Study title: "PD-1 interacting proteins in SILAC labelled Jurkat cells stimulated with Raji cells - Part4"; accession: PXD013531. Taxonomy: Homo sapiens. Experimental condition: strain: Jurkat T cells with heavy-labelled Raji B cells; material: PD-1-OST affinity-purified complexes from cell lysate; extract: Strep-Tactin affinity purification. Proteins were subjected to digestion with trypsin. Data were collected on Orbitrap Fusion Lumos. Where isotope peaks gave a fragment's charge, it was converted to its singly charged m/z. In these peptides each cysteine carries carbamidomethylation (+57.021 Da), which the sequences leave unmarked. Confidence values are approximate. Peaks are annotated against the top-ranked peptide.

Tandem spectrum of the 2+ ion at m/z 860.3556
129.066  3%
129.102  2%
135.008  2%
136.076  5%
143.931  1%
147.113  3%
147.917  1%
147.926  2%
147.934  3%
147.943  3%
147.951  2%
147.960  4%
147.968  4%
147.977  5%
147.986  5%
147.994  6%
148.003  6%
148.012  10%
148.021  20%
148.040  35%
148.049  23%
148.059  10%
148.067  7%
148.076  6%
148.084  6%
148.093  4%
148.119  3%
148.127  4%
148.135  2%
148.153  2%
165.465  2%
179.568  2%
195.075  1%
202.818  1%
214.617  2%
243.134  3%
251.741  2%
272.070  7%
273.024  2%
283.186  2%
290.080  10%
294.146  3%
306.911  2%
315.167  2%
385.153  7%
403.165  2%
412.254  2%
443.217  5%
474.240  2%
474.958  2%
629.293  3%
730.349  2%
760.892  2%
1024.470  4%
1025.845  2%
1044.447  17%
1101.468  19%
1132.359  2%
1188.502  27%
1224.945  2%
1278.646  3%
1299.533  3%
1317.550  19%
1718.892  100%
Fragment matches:
272.070,b2-H2O
283.186,y2
290.080,b2
385.153,b3-H2O
403.165,b3
443.217,y3
629.293,y4
730.349,y5
1044.447,y8
1101.468,y9
1188.502,y10
1299.533,y11-H2O
1317.550,y11
Assignment: ECIESGPGCTWCQK[Label:13C(6)15N(2)]
Confidence: firm, 99%
Mods: a heavy SILAC label on K14 | Calculated monoisotopic mass: 1718.6942 Da | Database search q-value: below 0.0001 | Species: Homo sapiens